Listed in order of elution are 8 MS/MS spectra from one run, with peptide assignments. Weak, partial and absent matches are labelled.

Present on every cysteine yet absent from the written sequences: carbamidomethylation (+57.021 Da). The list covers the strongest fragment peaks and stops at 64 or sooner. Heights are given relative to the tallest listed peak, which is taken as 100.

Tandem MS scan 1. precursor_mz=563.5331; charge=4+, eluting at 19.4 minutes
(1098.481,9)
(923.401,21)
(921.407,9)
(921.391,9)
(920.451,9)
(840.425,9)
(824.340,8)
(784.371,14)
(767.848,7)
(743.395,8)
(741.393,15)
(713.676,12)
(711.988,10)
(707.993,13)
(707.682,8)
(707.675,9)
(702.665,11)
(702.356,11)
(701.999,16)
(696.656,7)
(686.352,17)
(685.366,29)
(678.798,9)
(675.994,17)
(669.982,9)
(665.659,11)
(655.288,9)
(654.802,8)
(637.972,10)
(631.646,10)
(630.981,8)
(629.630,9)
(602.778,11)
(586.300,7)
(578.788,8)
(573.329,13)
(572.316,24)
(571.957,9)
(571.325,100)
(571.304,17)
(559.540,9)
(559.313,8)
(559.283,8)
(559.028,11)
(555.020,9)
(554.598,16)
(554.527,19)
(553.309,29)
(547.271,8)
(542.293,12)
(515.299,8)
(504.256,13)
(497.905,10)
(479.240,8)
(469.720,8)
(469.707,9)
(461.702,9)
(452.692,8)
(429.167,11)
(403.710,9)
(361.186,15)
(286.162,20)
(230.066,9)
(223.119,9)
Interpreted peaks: none
Proposed peptide: not identified

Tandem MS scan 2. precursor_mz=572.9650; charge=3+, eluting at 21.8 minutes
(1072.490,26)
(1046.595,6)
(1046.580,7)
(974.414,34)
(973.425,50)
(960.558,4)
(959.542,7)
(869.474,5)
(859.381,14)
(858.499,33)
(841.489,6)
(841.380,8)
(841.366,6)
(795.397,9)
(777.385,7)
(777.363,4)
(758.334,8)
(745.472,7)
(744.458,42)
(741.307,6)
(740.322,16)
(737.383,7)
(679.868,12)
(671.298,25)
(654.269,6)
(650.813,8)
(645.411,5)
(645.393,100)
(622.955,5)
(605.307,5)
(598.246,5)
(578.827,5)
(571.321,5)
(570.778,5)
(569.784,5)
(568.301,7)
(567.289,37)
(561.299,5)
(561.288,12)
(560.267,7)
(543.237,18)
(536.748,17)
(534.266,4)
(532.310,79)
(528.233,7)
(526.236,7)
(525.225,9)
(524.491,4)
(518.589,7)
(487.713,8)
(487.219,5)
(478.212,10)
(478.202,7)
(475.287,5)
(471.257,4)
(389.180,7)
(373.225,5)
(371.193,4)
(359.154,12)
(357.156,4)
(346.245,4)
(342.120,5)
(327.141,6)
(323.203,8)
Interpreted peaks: none
Proposed peptide: unidentified

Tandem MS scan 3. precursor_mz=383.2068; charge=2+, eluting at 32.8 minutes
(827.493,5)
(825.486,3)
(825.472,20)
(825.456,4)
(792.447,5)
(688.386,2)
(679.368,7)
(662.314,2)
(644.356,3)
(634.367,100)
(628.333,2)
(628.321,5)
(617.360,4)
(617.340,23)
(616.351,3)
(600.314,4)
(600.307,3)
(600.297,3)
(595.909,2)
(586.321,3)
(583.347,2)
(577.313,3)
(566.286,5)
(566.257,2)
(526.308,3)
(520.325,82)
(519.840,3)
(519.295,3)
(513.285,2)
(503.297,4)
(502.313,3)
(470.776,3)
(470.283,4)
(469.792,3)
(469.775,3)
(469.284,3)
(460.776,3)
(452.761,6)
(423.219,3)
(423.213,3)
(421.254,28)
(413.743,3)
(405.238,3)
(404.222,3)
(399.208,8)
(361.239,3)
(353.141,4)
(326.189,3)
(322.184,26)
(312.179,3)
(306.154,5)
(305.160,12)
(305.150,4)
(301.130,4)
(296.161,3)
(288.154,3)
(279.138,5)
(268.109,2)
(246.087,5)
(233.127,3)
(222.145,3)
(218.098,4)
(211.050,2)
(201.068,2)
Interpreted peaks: none
Proposed peptide: no confident match

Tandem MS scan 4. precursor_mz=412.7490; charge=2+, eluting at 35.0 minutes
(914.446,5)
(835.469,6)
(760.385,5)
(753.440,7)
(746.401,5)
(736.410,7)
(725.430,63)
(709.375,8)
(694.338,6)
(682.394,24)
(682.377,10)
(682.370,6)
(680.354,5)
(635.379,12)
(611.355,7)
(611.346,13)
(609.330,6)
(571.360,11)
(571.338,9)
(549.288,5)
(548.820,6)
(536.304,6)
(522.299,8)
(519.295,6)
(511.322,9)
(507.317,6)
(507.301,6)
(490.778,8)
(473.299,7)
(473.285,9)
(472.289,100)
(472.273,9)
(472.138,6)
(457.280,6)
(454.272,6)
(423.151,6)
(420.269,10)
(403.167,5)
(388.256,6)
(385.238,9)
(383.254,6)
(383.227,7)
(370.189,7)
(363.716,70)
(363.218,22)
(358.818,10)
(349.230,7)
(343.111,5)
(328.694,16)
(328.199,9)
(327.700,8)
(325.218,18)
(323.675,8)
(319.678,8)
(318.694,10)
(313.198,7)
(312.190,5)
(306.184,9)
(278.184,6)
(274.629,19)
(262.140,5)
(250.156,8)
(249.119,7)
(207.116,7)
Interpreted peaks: none
Proposed peptide: no reliable match

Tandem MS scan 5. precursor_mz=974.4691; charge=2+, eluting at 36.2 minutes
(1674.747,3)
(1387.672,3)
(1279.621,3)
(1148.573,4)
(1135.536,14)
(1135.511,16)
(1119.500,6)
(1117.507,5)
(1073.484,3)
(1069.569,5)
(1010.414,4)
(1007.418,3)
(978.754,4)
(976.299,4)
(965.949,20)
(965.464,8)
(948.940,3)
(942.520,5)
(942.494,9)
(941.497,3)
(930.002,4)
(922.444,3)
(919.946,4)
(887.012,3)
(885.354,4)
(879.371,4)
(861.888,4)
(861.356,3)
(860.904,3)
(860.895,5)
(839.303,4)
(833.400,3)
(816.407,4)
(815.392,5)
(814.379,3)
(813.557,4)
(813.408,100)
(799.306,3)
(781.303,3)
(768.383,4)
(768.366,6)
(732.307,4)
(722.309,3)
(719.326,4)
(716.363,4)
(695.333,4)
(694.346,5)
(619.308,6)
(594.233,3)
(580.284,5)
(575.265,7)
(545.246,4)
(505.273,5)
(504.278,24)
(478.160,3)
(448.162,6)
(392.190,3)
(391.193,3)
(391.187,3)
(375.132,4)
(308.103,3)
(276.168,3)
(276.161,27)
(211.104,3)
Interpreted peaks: none
Proposed peptide: no peptide assigned

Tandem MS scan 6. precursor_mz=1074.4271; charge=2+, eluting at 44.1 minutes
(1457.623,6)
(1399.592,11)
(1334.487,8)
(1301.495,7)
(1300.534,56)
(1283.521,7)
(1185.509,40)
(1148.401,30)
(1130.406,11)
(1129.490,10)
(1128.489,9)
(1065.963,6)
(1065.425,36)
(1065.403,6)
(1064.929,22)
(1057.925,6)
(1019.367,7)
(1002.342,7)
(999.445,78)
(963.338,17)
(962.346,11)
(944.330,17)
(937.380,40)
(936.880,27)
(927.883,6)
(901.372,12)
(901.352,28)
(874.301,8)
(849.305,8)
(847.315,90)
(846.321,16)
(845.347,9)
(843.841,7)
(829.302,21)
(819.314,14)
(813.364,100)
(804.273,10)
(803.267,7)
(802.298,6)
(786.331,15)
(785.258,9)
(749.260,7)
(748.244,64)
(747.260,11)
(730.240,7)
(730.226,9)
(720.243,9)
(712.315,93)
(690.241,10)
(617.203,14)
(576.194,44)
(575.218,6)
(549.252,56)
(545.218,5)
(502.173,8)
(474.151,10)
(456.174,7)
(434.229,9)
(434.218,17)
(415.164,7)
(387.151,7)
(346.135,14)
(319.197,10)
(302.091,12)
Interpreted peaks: none
Proposed peptide: not identified

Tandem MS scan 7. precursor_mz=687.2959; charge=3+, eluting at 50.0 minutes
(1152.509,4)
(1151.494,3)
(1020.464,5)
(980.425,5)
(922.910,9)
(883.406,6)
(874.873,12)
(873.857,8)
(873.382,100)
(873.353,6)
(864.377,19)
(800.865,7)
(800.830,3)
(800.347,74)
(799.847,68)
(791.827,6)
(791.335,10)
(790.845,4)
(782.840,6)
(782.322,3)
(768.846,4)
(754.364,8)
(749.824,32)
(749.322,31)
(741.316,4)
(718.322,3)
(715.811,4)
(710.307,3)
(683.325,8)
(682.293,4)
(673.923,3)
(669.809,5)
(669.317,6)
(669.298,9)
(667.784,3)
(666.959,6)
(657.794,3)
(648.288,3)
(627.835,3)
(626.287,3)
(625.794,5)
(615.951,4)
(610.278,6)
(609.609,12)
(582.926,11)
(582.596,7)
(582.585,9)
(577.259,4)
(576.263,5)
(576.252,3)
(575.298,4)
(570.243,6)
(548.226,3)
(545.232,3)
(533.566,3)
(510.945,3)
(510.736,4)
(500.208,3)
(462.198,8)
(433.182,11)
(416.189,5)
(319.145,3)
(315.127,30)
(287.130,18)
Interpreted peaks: none
Proposed peptide: unassigned

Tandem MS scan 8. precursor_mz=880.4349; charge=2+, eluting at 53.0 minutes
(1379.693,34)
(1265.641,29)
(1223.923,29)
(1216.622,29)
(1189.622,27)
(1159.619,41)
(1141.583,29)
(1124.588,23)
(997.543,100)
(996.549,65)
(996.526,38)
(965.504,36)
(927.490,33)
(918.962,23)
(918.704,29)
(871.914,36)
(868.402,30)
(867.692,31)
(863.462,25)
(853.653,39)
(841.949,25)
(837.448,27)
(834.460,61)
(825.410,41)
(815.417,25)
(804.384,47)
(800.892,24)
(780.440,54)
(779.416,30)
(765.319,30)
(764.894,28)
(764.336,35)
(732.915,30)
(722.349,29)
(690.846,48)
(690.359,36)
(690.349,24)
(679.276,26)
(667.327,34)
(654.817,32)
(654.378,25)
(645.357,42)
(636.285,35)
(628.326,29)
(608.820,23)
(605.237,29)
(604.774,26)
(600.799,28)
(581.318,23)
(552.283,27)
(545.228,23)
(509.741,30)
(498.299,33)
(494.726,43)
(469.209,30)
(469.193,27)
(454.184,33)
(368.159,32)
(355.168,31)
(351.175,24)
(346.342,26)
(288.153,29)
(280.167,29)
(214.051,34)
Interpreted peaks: y6+ 764.34, b4+ 498.30, b9+ 996.55, b10+ 1159.62, b11+ 1216.62, b11++ 608.82, b12+ 1379.69, b12++ 690.35, b7-NH3+ 779.42, b10-H2O+ 1141.58, precursor-NH3++ 871.91
Proposed peptide: LRDISPNSIYGYFTN (0.60)

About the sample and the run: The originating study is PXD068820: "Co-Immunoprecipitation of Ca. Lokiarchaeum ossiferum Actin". Material from Candidatus Lokiarchaeum ossiferum was analysed. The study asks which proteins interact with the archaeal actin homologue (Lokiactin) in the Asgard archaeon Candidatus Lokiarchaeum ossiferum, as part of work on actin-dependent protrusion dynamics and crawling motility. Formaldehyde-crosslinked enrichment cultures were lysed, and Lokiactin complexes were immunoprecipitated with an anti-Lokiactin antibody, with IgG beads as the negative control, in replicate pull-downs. Sample details: material: formaldehyde-crosslinked cell lysate; treatment: anti-Lokiactin antibody pull-down; extract: immunoprecipitation, on-bead digest. enzyme=trypsin. The instrument used was timsTOF HT.